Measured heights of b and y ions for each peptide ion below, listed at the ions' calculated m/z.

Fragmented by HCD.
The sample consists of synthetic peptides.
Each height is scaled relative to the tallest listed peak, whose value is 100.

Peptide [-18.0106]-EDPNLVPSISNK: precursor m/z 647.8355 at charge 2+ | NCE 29
147.113: 3 <y1>
261.156: 2 <y2>
324.119: 1 <b3>
348.188: 6 <y3>
438.162: 39 <b4>
461.272: 2 <y4>
534.806: 7 <y10 2+>
548.304: 2 <y5>
551.246: 46 <b5>
645.357: 100 <y6>
650.314: 4 <b6>
744.425: 23 <y7>
857.509: 3 <y8>
971.552: 2 <y9>

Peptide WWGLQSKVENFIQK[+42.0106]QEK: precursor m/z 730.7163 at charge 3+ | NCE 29
147.113: 6 <y1>
276.155: 8 <y2>
351.693: 2 <y5 2+>
373.166: 23 <b2>
404.214: 9 <y3>
408.235: 1 <y6 2+>
430.187: 9 <b3>
543.271: 2 <b4>
574.320: 22 <y4>
671.330: 2 <b5>
702.378: 43 <y5>
716.893: 7 <y11 2+>
760.409: 12 <y12 2+>
815.462: 32 <y6>
824.439: 10 <y13 2+>
880.981: 7 <y14 2+>
909.491: 100 <y15 2+>
962.531: 14 <y7>
1002.531: 30 <y16 2+>
1022.518: 14 <b16 2+>
1076.573: 16 <y8>
1205.616: 19 <y9>
1228.611: 2 <b10>
1304.684: 17 <y10>
1432.779: 2 <y11>
1519.812: 4 <y12>

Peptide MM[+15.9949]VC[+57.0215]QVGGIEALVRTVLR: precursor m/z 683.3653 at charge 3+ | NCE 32
175.119: 8 <y1>
279.083: 45 <b2>
288.203: 1 <y2>
378.152: 17 <b3>
464.309: 4 <y8 2+>
528.830: 1 <y9 2+>
538.182: 3 <b4>
613.883: 6 <y11 2+>
642.393: 60 <y12 2+>
666.241: 3 <b5>
691.928: 35 <y13 2+>
755.957: 39 <y14 2+>
765.309: 2 <b6>
835.972: 82 <y15 2+>
885.506: 100 <y16 2+>
959.024: 4 <y17 2+>

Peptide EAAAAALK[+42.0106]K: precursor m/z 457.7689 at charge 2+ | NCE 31
147.113: 9 <y1>
201.087: 26 <b2>
272.124: 14 <b3>
286.692: 3 <y5 2+>
317.218: 66 <y2>
322.211: 3 <y6 2+>
343.161: 4 <b4>
414.198: 1 <b5>
430.302: 41 <y3>
501.340: 79 <y4>
572.377: 100 <y5>
643.414: 46 <y6>
714.451: 34 <y7>
785.488: 4 <y8>

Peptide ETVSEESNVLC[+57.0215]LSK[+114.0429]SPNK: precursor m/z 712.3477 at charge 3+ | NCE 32
147.113: 20 <y1>
231.098: 23 <b2>
261.156: 13 <y2>
330.166: 7 <b3>
344.193: 5 <y5 2+>
358.208: 50 <y3>
445.241: 55 <y4>
524.266: 6 <y8 2+>
580.808: 7 <y9 2+>
687.378: 27 <y5>
774.410: 78 <y6>
876.358: 9 <b8>
887.495: 56 <y7>
903.439: 14 <y15 2+>
975.427: 8 <b9>
1047.525: 100 <y8>
1160.609: 72 <y9>
1259.678: 18 <y10>
1460.753: 8 <y12>

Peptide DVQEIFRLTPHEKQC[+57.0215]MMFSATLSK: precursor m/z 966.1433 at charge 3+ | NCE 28
147.113: 67 <y1>
234.145: 100 <y2>
347.229: 33 <y3>
668.854: 33 <b11 2+>
733.375: 33 <b12 2+>
797.423: 100 <b13 2+>
861.452: 67 <b14 2+>
884.455: 33 <y8>
897.920: 100 <y15 2+>
1102.589: 100 <b9>